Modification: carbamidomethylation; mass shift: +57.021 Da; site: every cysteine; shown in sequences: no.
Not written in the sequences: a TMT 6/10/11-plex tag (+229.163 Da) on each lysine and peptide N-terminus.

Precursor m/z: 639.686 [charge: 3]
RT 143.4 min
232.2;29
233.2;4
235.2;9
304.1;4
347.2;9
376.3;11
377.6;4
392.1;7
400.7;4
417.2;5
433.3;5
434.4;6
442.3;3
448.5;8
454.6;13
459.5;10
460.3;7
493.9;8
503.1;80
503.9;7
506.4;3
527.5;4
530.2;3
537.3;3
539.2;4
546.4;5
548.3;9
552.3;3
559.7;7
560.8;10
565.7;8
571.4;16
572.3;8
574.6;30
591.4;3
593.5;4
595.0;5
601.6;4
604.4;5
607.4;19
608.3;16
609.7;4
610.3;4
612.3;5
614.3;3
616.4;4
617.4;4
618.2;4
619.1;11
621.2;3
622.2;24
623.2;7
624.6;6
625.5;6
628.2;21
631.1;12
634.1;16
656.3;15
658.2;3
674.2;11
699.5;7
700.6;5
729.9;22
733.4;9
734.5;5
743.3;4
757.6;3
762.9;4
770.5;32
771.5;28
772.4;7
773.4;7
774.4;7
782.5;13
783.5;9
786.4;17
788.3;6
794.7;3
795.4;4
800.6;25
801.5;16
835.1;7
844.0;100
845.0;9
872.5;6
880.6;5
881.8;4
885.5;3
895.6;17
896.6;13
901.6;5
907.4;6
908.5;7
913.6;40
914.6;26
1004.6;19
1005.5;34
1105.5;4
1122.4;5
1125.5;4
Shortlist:
1. VLEAGTLPHYFLN[+0.9840]GR (fairly high)
PTMs: deamidation on N13; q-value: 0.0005; Observed mass: 1916.036 Da
Ions assigned:
- 232.2: y2
- 347.2: y3
- 607.4: y5
- 770.5: y6
- 907.4: y7
- 454.6: y7^2
- 1004.6: y8
- 503.1: y8^2
- 674.2: y12^2
- 571.4: b3
- 699.5: b5
- 800.6: b6
- 913.6: b7
- 574.6: b9^2
- 656.3: b10^2
- 782.5: b6-H2O
- 895.6: b7-H2O
- 448.5: b7-H2O^2
- 634.1: precursor-H2O^3
- 572.3: b3 M+1
- 801.5: b6 M+1
- 914.6: b7 M+1

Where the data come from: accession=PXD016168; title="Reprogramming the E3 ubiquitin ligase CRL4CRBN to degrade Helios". The material is from Homo sapiens. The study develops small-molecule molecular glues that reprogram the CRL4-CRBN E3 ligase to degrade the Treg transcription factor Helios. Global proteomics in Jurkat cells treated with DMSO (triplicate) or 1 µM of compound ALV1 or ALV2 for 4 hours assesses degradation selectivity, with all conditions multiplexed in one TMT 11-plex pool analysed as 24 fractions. Recorded for this sample: run type: fraction series; strain: Jurkat; material: cells; health: T-cell acute lymphoblastic leukemia cell line; time: 4 hours; tmt channels: vehicle (DMSO) x3, ALV1 1 µM, ALV2 1 µM; fraction: 23. The sample was digested using trypsin. Precursors were fragmented using CID; instrument: Orbitrap Fusion Lumos. Fragment masses are of low resolution, good to about 0.5 m/z.